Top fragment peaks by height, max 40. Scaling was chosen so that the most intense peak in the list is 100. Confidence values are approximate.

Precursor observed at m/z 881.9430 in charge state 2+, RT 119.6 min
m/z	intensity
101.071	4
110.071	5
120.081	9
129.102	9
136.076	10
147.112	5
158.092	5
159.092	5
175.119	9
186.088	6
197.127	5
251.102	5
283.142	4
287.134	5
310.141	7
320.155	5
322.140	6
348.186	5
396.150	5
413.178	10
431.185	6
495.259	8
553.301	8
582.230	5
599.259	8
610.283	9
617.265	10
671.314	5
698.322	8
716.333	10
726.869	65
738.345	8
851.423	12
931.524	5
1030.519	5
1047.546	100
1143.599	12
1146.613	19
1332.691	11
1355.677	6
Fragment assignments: 147.112 is y1; 348.186 is y3; 495.259 is y4; 610.283 is y5; 738.345 is y6; 851.423 is y7; 1047.546 is y9; 1146.613 is y10; 1332.691 is y11; 431.185 is b5; 617.265 is b6; 716.333 is b7; 129.102 is y1-H2O; 1030.519 is y9-NH3; 413.178 is b5-H2O; 599.259 is b6-H2O; 698.322 is b7-H2O; 158.092 is int(GQ-CO); 186.088 is int(GQ); 197.127 is int(VP); 287.134 is int(TGQ); 101.071 is immonium Q; 120.081 is immonium F; 159.092 is immonium W
Candidate: SGTGQWVPVLQDFSNK
Est. probability: 0.99
Chemical formula: C79H119N21O25
Mass error: +1.6 ppm
Share of listed intensity explained: 63%
Protein: T-cell immunomodulatory protein (Itfg1, Q99KW9)
Protein's organism: Mus musculus
Observed mass: 1761.871 Da

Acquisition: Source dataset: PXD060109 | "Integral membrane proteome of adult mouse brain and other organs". This one is from Mus musculus. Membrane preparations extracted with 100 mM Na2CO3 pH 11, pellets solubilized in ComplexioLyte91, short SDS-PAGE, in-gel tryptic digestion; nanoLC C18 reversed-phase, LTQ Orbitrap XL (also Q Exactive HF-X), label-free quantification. Sample details: genotype: wild type; material: kidney; extract: integral membrane fraction (carbonate-extracted); time: adult. The digesting enzyme was trypsin.